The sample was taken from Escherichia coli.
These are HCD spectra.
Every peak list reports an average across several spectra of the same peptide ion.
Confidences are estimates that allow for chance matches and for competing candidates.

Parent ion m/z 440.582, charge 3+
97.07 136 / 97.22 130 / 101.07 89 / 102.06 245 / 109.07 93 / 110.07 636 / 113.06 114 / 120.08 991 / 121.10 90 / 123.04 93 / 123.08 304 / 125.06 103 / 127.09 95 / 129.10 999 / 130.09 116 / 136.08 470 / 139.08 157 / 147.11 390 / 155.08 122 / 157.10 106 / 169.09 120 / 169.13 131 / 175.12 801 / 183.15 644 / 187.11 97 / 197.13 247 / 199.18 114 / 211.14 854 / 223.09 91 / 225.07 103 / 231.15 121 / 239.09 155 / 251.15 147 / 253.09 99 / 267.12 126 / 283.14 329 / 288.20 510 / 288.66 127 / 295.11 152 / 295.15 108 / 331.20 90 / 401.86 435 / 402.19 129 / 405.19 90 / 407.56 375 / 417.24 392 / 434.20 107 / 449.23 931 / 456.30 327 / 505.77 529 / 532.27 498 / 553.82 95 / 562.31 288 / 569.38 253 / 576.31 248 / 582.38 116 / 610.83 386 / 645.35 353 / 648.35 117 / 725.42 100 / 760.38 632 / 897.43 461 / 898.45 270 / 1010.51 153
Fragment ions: 175.12 -> y1, 288.20 -> y2, 417.24 -> y3, 532.27 -> y4, 645.35 -> y5, 760.38 -> y6, 897.43 -> y7, 449.23 -> y7++, 505.77 -> y8++, 562.31 -> y9++, 610.83 -> y10++, 407.56 -> y10+++, 197.13 -> b2, 169.13 -> a2, 576.31 -> int. PLIHD, 102.06 -> imm. E, 110.07 -> imm. H, 898.45 -> y7 iso1
Match: VPLIHDIDELR (firm, 99%)
Modified residues: none
Elemental formula: C59H98N16O18
Calculated monoisotopic mass: 1318.7245 Da
Share of listed intensity explained: 44%
Bonds covered: 10 of 10
Protein match: Beta-1,6-galactofuranosyltransferase WbbI (wbbI, P37749)
Location: 92-102
Stretches of unproven order: none